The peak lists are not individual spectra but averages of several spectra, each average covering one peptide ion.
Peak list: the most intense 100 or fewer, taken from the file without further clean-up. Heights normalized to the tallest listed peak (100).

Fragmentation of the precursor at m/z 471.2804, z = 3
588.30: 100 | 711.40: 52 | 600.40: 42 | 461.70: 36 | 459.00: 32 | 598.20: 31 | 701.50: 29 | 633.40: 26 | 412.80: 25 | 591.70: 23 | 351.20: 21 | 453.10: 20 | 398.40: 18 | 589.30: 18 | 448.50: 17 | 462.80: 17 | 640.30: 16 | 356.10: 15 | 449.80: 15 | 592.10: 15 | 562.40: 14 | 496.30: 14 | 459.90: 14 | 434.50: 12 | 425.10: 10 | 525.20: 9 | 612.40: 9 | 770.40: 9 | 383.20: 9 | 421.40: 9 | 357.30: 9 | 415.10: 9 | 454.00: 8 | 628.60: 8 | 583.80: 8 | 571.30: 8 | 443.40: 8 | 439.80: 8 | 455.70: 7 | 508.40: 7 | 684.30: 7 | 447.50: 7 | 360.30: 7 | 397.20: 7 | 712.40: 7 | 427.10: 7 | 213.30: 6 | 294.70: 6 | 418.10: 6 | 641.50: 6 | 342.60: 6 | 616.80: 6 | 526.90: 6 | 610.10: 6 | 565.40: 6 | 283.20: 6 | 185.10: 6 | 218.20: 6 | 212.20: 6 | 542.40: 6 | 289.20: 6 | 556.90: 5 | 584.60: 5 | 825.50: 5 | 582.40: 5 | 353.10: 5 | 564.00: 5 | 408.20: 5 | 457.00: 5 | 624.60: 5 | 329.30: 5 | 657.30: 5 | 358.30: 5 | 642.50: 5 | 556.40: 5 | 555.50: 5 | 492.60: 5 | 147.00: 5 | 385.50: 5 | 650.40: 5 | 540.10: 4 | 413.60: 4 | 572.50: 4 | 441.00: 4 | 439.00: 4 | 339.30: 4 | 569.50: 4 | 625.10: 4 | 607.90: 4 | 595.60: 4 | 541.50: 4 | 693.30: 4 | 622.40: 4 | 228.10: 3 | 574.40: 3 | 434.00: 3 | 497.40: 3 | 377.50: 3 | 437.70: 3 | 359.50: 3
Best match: IVAIVSGALNNAAAK - high, 99%
Modifications: none; Cleavages seen: 10 of 14
Ions assigned: 147.00 [y1+] | 185.10 [a2+] | 218.20 [y2+] | 289.20 [y3+] | 351.20 [y7++] | 356.10 [b8++] | 397.20 [b4+] | 412.80 [b9++] | 415.10 [y9++] | 449.80 [y10-H2O++] | 459.00 [y10++] | 496.30 [b5+] | 497.40 [b5+ isotope] | 562.40 [b12++] | 588.30 [y6+] | 589.30 [y6+ isotope] | 598.20 [b13++] | 600.40 [y13++] | 633.40 [b14++] | 640.30 [b7+] | 701.50 [y7+] | 711.40 [b8+] | 712.40 [b8+ isotope]

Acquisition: The specimen is from Schizosaccharomyces pombe. MS2 fragmentation method: CID. Low-resolution MS/MS; allow 0.5 m/z on fragment masses.